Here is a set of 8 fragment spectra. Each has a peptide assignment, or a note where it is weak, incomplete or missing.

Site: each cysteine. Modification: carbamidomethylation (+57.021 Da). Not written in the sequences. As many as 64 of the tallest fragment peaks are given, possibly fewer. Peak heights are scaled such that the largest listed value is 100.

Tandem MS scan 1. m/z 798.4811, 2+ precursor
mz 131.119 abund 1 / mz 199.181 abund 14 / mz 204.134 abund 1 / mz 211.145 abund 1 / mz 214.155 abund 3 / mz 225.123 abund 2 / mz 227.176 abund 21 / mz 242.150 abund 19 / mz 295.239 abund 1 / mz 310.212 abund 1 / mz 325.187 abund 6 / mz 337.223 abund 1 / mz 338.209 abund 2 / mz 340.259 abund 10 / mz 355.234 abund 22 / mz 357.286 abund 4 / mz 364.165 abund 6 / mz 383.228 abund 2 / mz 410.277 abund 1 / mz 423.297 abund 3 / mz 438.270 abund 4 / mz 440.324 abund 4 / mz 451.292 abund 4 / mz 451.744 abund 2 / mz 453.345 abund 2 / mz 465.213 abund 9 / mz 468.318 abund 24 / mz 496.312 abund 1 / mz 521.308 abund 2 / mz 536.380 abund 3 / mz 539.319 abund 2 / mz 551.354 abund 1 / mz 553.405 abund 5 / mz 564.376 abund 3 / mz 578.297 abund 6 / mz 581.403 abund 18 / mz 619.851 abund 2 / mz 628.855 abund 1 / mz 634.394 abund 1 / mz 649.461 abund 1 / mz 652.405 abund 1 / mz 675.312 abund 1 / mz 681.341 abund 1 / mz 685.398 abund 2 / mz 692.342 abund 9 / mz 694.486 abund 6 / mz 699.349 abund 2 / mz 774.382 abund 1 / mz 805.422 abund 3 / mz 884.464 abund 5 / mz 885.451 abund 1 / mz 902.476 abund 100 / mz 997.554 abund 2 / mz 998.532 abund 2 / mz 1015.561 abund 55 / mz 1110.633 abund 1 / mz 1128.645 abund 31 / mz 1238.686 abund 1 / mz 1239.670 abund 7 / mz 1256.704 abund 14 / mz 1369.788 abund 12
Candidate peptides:
* IILQILPLNLTCGK - 0.99
Monoisotopic mass: 1594.9480 Da
What each peak is: y2 at 204.134 | y3 at 364.165 | y4 at 465.213 | y5 at 578.297 | y6 at 692.342 | y7 at 805.422 | y8 at 902.476 | y8²⁺ at 451.744 | y9 at 1015.561 | y10 at 1128.645 | y11 at 1256.704 | y11²⁺ at 628.855 | y12 at 1369.788 | y12²⁺ at 685.398 | b2 at 227.176 | b3 at 340.259 | b4 at 468.318 | b5 at 581.403 | b6 at 694.486 | y6-NH3 at 675.312 | y8-H2O at 884.464 | y8-NH3 at 885.451 | y9-H2O at 997.554 | y9-NH3 at 998.532 | y10-H2O at 1110.633 | y11-H2O at 1238.686 | y11-NH3 at 1239.670 | y11-H2O²⁺ at 619.851 | b4-NH3 at 451.292 | b5-NH3 at 564.376 | a2 at 199.181 | a4 at 440.324 | a5 at 553.405 | int. LP at 211.145 | int. LQ-CO at 214.155 | int. LQ at 242.150 | int. PLN at 325.187 | int. ILQ at 355.234 | int. LPLN at 438.270 | int. PLNLT at 539.319 | int. PLNLTC at 699.349

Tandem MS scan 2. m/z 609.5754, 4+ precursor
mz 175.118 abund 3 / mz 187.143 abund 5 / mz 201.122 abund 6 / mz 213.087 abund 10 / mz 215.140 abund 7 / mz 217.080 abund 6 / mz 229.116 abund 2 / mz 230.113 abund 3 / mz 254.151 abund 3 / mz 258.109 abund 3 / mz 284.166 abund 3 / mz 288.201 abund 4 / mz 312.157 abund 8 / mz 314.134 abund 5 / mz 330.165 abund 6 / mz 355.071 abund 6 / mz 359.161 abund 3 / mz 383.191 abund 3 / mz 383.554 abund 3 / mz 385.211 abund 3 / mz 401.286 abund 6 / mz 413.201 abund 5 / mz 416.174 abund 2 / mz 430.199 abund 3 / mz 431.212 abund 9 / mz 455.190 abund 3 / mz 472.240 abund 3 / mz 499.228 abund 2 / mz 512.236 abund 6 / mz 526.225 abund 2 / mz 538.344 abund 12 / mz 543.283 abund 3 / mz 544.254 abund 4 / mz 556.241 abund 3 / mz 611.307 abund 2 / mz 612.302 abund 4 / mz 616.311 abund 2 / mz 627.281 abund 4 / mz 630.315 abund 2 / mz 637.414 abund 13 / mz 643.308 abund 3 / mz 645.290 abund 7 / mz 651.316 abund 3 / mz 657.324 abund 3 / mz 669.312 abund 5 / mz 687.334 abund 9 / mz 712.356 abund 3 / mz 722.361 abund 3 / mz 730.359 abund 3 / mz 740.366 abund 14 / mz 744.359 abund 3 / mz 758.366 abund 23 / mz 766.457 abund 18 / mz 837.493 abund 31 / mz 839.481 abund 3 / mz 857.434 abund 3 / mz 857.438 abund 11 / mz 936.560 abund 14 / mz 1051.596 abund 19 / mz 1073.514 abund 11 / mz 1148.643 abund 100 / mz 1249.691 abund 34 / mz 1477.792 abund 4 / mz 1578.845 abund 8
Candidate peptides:
* LTGAEASGAVTDITPDVAEVHLLR - 0.99
Monoisotopic mass: 2434.2704 Da
What each peak is: y1 at 175.118 | y2 at 288.201 | y3 at 401.286 | y4 at 538.344 | y5 at 637.414 | y6 at 766.457 | y7 at 837.493 | y8 at 936.560 | y9 at 1051.596 | y10 at 1148.643 | y10³⁺ at 383.554 | y11 at 1249.691 | y13 at 1477.792 | y14 at 1578.845 | b2 at 215.140 | b5 at 472.240 | b6 at 543.283 | b7 at 630.315 | b8 at 687.334 | b9 at 758.366 | b10 at 857.438 | b12 at 1073.514 | b3-H2O at 254.151 | b7-H2O at 612.302 | b8-H2O at 669.312 | b9-H2O at 740.366 | a2 at 187.143 | int. VT at 201.122 | int. PD at 213.087 | int. TD at 217.080 | int. TGA at 230.113 | int. GAE at 258.109 | int. PDV at 312.157 | int. TPD at 314.134 | int. TDI at 330.165 | int. PDVA at 383.191 | int. TPDV at 413.201 | int. TDIT at 431.212 | int. PDVAE at 512.236 | int. PDVAEV at 611.307

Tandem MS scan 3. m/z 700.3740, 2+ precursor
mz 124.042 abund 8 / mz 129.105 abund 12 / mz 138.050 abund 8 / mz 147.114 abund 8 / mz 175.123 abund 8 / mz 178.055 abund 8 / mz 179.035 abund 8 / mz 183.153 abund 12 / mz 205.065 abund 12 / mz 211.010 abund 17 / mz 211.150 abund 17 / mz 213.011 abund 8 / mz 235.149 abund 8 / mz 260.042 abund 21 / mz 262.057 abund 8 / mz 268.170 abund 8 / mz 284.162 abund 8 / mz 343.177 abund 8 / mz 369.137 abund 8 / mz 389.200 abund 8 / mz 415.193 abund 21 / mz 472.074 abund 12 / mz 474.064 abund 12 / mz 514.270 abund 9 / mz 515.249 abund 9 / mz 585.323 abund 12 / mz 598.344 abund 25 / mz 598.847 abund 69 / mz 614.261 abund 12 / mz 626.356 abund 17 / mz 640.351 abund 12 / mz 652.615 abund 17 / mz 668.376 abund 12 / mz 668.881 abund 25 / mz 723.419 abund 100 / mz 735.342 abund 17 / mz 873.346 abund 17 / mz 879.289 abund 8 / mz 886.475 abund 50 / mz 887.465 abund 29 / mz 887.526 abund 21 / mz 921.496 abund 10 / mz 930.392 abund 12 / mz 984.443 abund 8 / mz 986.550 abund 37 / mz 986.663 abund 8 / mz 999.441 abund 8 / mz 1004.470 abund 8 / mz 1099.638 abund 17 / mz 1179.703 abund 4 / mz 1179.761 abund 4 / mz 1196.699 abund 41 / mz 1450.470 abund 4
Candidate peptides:
* GM(+15.99)PLVYPPKPER - 0.90
Monoisotopic mass: 1398.7330 Da
What each peak is: y5 at 626.356 | y6 at 723.419 | y7 at 886.475 | y10²⁺ at 598.344 | b2 at 205.065 | b4 at 415.193 | b5 at 514.270 | parent-CH4SO²⁺ at 668.376

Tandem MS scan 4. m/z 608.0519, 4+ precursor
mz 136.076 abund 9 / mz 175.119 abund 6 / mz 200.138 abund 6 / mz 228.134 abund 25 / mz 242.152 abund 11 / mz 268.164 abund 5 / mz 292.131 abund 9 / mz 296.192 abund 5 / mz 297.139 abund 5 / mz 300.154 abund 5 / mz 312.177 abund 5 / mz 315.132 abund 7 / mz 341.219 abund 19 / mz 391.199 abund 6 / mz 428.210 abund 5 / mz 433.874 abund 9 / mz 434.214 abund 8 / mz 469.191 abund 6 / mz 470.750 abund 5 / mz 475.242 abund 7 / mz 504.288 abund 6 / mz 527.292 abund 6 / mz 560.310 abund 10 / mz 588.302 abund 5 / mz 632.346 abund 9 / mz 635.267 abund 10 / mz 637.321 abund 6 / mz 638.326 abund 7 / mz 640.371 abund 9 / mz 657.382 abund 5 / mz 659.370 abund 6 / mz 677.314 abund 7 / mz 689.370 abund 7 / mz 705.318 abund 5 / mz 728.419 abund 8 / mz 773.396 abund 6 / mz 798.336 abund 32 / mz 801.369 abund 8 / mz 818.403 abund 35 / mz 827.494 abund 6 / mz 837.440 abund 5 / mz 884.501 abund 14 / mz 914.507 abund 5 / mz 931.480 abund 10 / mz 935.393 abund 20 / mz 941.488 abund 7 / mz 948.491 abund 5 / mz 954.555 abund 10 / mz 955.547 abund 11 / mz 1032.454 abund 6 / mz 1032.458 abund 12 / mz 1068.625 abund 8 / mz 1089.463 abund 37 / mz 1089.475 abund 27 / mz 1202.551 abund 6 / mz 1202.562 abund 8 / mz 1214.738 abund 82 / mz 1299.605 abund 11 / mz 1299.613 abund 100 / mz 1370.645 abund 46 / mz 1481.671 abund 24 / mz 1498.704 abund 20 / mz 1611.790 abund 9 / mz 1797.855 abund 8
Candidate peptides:
* LNLYQGELQAPLGPHYCYHR - 0.99
Monoisotopic mass: 2428.1746 Da
What each peak is: y1 at 175.119 | y2 at 312.177 | y3 at 475.242 | y4 at 635.267 | y5 at 798.336 | y6 at 935.393 | y7 at 1032.454 | y8 at 1089.463 | y9 at 1202.551 | y10 at 1299.605 | y10³⁺ at 433.874 | y11 at 1370.645 | y12 at 1498.704 | y13 at 1611.790 | y15 at 1797.855 | b2 at 228.134 | b3 at 341.219 | b4 at 504.288 | b5 at 632.346 | b6 at 689.370 | b7 at 818.403 | b8 at 931.480 | y11-NH3²⁺ at 677.314 | y12-NH3 at 1481.671 | b7-NH3 at 801.369 | a2 at 200.138 | int. LQ at 242.152 | int. PLG at 268.164 | int. YQ at 292.131 | int. GEL at 300.154 | int. QGE at 315.132 | int. NLY at 391.199 | imm(Y) at 136.076

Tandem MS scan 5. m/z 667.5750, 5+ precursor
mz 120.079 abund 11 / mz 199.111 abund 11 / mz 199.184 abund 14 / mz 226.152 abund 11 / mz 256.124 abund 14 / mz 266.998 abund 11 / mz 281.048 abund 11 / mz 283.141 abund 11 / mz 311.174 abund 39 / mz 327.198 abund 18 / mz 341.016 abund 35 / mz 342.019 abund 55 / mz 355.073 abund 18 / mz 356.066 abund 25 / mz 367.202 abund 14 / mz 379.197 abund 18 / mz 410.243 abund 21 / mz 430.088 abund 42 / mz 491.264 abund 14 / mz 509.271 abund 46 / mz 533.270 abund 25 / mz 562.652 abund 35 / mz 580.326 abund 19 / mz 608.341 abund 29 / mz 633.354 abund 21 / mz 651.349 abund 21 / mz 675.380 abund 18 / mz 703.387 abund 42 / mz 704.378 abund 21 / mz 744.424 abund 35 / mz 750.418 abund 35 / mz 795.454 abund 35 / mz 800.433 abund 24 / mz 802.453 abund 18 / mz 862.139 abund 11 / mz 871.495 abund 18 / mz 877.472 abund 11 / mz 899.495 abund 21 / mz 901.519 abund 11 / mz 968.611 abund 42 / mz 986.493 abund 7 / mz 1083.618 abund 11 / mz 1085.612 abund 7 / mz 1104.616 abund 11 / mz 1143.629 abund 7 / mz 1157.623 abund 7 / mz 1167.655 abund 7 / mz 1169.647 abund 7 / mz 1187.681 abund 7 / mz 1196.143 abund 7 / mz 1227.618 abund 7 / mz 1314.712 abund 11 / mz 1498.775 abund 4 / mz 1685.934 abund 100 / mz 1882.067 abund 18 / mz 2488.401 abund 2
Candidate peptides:
* AAPTPAAAVPPPSPGVAPVPTGVFTDIPISNIRR - 0.60
What each peak is: y8 at 968.611 | y9 at 1083.618 | y13²⁺ at 744.424 | y15 at 1685.934 | y15³⁺ at 562.652 | y17 at 1882.067 | y25³⁺ at 862.139 | b6 at 509.271 | b8 at 651.349 | b9 at 750.418 | y10-NH3 at 1167.655 | y11-NH3 at 1314.712 | b6-H2O at 491.264 | int. PAAA at 311.174 | int. APTP at 367.202 | int. PPPS at 379.197 | int. PAAAV at 410.243 | imm(F) at 120.079

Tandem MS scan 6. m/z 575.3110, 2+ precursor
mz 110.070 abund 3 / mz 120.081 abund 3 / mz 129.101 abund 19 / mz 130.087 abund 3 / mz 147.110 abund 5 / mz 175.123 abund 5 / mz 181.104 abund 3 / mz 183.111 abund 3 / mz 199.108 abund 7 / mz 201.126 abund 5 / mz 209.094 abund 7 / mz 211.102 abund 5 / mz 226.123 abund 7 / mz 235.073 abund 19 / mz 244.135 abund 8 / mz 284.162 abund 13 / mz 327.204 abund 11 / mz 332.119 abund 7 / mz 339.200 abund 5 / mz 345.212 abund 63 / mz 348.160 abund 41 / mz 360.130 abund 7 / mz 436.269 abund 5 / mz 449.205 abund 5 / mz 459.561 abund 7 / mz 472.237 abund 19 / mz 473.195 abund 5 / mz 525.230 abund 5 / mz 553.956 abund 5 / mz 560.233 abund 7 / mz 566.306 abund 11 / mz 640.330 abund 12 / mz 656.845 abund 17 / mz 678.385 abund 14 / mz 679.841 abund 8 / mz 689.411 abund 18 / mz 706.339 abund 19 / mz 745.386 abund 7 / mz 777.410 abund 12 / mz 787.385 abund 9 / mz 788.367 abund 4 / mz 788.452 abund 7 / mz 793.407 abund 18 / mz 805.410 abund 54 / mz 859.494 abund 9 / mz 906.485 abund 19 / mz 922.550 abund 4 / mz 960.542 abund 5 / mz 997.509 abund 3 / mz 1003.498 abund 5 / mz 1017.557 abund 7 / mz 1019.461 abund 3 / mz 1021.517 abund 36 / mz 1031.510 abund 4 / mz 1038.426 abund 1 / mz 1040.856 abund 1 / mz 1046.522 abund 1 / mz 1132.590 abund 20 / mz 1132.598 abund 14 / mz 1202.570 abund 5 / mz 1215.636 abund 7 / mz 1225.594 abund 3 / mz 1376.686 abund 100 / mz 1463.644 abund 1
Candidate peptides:
* KDIDSFVPTK - 0.99
Monoisotopic mass: 1148.6077 Da
What each peak is: y3 at 345.212 | y6 at 678.385 | y7 at 793.407 | y8 at 906.485 | y9 at 1021.517 | b4 at 472.237 | b6 at 706.339 | b7 at 805.410 | b9 at 1003.498 | y1-H2O at 129.101 | y1-NH3 at 130.087 | y3-H2O at 327.204 | b2-H2O at 226.123 | b3-H2O at 339.200 | b7-H2O at 787.385 | b7-NH3 at 788.367 | a7 at 777.410 | parent-H2O²⁺ at 566.306 | int. DSFV at 449.205 | imm(F) at 120.081

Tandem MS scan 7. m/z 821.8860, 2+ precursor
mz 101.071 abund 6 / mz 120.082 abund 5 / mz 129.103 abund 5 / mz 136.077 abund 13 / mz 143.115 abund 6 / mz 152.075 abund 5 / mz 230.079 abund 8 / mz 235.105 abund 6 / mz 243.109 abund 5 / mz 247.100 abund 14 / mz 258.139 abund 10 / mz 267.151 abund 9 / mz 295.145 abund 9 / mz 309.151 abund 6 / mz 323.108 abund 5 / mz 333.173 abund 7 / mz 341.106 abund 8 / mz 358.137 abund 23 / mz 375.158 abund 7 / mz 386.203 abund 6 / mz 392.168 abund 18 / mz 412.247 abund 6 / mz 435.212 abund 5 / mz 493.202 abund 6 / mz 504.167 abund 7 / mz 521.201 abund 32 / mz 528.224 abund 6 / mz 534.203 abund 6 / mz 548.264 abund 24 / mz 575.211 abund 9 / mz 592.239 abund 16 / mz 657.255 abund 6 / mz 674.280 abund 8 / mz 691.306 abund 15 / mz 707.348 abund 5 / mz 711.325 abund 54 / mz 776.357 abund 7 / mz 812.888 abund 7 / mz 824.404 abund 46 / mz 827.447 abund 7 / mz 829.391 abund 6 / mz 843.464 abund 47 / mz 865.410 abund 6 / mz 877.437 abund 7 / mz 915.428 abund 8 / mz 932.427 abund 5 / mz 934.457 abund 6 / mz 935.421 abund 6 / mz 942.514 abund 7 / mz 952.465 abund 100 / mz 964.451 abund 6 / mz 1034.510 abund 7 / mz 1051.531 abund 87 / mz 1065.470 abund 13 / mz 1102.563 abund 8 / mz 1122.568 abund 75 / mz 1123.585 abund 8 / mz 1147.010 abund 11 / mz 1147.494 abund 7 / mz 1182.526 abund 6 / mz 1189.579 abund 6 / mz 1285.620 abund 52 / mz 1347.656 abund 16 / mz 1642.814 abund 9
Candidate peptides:
* DNQYAVQIYGVCGR - 0.99
Monoisotopic mass: 1641.7569 Da
What each peak is: y3 at 392.168 | y5 at 548.264 | y6 at 711.325 | y7 at 824.404 | y8 at 952.465 | y9 at 1051.531 | y10 at 1122.568 | y11 at 1285.620 | y12²⁺ at 707.348 | b2 at 230.079 | b3 at 358.137 | b4 at 521.201 | b5 at 592.239 | b6 at 691.306 | y9-NH3 at 1034.510 | b3-NH3 at 341.106 | b4-NH3 at 504.167 | b5-NH3 at 575.211 | b6-NH3 at 674.280 | b8-NH3 at 915.428 | a4 at 493.202 | parent-H2O²⁺ at 812.888 | int. NQ at 243.109 | imm(Q) at 101.071 | imm(Y) at 136.077

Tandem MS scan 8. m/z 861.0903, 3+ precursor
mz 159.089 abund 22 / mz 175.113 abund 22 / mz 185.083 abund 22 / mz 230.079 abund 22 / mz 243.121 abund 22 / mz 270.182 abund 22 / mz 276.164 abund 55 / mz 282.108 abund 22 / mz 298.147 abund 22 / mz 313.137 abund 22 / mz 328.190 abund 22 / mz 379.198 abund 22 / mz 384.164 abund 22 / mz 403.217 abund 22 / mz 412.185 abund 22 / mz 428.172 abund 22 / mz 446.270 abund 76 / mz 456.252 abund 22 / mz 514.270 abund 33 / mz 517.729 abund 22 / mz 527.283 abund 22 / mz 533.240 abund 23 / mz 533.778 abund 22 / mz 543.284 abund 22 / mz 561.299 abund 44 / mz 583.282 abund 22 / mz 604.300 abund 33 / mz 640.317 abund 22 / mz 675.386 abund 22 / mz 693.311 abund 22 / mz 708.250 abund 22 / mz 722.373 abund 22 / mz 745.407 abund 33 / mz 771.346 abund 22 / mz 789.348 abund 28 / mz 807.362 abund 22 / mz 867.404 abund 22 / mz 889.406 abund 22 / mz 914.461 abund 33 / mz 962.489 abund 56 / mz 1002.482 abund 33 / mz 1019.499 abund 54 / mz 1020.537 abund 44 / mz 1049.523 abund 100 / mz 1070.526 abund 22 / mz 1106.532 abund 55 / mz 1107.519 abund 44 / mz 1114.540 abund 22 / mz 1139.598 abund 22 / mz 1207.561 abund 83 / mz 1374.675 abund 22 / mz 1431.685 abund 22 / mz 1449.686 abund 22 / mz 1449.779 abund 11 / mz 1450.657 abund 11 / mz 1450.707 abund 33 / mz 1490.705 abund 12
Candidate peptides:
* NTTEFDVLVIGGGATGSGCALDAVTR - 0.90
Monoisotopic mass: 2580.2490 Da
What each peak is: y2 at 276.164 | y4 at 446.270 | y5 at 561.299 | y7 at 745.407 | y9 at 962.489 | y10 at 1049.523 | y11 at 1106.532 | y12 at 1207.561 | y12²⁺ at 604.300 | y16 at 1449.686 | b7 at 807.362 | b9 at 1019.499 | b14 at 1374.675 | y5-H2O at 543.284 | y16-H2O at 1431.685 | b4-H2O at 428.172 | b7-H2O at 789.348 | b9-NH3 at 1002.482 | int. VIG at 270.182

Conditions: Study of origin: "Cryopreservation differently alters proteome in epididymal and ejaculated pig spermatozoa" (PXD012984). The sample was obtained from Sus scrofa domesticus. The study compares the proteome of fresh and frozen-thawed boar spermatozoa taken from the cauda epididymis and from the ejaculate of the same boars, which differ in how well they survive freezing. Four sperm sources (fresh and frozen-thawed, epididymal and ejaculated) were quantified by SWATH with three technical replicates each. Experimental condition: material: spermatozoa. Enzymatic digestion was performed using trypsin. Acquisition was done on TripleTOF 5600.